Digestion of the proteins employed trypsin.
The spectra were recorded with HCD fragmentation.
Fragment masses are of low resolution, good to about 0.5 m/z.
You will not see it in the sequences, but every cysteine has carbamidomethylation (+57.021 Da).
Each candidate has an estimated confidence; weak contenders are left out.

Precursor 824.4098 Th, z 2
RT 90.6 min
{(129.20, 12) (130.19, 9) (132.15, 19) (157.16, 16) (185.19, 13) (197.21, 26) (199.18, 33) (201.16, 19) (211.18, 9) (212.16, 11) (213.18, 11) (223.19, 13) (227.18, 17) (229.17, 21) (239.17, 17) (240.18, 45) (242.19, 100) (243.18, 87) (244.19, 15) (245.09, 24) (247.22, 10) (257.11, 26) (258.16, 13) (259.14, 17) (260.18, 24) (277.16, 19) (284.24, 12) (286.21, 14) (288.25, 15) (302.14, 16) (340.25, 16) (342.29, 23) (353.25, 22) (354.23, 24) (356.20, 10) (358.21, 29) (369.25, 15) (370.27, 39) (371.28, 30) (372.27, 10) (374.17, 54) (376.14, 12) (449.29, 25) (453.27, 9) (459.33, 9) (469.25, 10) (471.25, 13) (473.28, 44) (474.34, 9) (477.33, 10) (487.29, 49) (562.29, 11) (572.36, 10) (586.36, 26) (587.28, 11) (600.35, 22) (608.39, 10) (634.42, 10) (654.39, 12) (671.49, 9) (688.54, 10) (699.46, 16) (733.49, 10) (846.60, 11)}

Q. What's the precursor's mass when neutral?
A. That works out to 1646.805 Da: (m/z − 1.00728) × 2.

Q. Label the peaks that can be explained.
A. 132.15 = y(1), 199.18 = a(2), 227.18 = b(2), 242.19 = y(2)-H2O, 260.18 = y(2), 342.29 = b(3), 370.27 = y(3)-H2O, 453.27 = b(4)-H2O, 471.25 = b(4), 572.36 = a(5), 600.35 = b(5), 671.49 = a(6), 699.46 = b(6)

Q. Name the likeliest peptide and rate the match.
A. ILDEEVFEGDIQQL, very strong

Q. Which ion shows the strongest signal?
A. Identity of m/z 242.19: y(2)-H2O - the last 2 residues (QL), charge 1+ after loss of water.

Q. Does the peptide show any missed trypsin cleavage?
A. It has none.

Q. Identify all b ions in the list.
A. b2, b3, b4, b5 and b6.